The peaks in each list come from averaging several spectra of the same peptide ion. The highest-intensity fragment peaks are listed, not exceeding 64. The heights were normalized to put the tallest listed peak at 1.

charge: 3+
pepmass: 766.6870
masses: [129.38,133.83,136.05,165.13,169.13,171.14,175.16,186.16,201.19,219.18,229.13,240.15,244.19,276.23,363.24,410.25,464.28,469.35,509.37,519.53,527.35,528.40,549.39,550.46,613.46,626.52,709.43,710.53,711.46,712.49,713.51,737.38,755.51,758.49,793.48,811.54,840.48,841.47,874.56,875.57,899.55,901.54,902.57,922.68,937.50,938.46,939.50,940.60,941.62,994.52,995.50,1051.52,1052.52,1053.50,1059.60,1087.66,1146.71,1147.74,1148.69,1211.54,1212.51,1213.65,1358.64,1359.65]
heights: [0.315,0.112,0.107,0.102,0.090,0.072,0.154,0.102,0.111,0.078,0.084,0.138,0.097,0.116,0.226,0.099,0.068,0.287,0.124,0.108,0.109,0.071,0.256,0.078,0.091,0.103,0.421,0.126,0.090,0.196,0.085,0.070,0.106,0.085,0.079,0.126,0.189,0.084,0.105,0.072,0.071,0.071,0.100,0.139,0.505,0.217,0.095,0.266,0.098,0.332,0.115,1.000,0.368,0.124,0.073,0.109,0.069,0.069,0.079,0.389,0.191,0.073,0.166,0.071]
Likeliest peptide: GKPAASTVVEFC[Carbamidomethyl]GGPMC[Carbamidomethyl]WSTR (99%)
Modified residues: carbamidomethylation on C12 and carbamidomethylation on C17; Formula: C98H152N28O30S3; Bond coverage: 15 of 20; Residues the ladder does not order: G1-K2, P3-T7
Annotated peaks:
y1	175.16
b2	186.16
y2	276.23
y3	363.24
y7^2	469.35
y4	549.39
y4 13C	550.46
b7	613.46
y5	709.43
y5 13C	710.53
b8	712.49
b8 13C	713.51
b9-H2O	793.48
b9	811.54
y6	840.48
y6 13C	841.47
y7	937.50
y7 13C	938.46
b10	940.60
b10 13C	941.62
y8	994.52
y8 13C	995.50
y9	1051.52
y9 13C	1052.52
b11	1087.66
y10	1211.54
y10 13C	1212.51
y11	1358.64
y11 13C	1359.65

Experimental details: organism=Zea mays. Fragmented by HCD. Fragments were measured at unit resolution, so match them within 0.5 m/z.